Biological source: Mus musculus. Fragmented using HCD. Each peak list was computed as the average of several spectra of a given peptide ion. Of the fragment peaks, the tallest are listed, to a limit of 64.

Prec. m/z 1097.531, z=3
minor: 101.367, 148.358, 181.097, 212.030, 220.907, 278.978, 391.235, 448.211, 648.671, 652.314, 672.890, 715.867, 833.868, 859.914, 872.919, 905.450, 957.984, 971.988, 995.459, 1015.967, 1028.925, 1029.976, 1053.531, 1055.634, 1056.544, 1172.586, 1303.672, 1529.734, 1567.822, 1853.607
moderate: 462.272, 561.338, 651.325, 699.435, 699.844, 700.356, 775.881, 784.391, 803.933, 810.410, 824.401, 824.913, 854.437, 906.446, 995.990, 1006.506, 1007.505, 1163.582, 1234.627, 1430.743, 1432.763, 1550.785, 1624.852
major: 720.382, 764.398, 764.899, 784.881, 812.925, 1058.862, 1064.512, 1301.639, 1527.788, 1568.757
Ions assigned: 391.235 internal PPPV, 462.272 internal PPPVA, 561.338 internal PPPVAV, 651.325 b10^2+, 699.435 b5, 699.844 b11^2+, 700.356 b11^2+ isotope, 715.867 y14^2+, 720.382 y6, 764.398 y15^2+, 764.899 y15^2+ isotope, 784.881 b13-H3PO4^2+, 803.933 y16-H2O^2+, 812.925 y16^2+, 833.868 b13^2+, 854.437 y17-H3PO4^2+, 906.446 y8, 995.459 y19^2+, 1007.505 y9, 1064.512 y10, 1163.582 y11, 1172.586 b9, 1234.627 y12, 1301.639 b10, 1430.743 y14, 1527.788 y15, 1529.734 y28-NH3^2+, 1568.757 b13-H3PO4, 1624.852 y16
Ranked matches:
#1 (itraq4)-AGGPK(itraq4)PC(cam)SEEPST(ph)PPPVAVGTGEPGGSMK(itraq4), uncertain
#2 (itraq4)-AGGPK(itraq4)PC(cam)SEEPS(ph)TPPPVAVGTGEPGGSMK(itraq4), uncertain
These differ only in where the modification sits.
Protein match: Smoothelin (Smtn, Q921U8)
Species: Mus musculus